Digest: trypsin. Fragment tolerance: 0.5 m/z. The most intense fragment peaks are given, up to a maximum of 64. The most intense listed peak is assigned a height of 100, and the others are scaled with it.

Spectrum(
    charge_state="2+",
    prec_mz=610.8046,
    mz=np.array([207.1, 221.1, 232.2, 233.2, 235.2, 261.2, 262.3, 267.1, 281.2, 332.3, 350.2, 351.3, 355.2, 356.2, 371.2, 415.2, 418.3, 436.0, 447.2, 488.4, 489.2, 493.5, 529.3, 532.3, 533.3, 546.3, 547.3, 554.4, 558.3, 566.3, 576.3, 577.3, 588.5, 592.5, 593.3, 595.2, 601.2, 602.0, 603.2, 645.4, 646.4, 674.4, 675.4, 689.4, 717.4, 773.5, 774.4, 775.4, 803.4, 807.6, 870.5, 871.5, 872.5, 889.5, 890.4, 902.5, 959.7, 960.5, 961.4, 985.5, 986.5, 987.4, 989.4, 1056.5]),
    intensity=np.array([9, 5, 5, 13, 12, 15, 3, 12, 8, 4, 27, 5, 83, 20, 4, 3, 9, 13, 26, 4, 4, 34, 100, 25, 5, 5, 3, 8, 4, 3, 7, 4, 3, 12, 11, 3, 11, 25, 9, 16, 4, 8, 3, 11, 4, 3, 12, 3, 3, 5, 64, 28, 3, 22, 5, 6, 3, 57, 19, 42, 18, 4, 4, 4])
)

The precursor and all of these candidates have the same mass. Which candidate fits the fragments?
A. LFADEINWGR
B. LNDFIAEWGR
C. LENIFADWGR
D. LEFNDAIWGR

A, sequence LFADEINWGR. b and y ions matched: 15 for A, 8 for B, 6 for C and 7 for D.

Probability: 0.99
Peaks accounted for: y2 232.2, a2 233.2, b2 261.2, b3 332.3, y3 418.3, b4 447.2, y4 532.3, y4 M+1 533.3, y9 2+ 554.4, b5-H2O 558.3, b5 576.3, precursor-H2O 2+ 602.0, y5 645.4, y5 M+1 646.4, b6 689.4, y6 774.4, b7 803.4, y7 889.5, y7 M+1 890.4, y8 960.5, y8 M+1 961.4, b8 989.4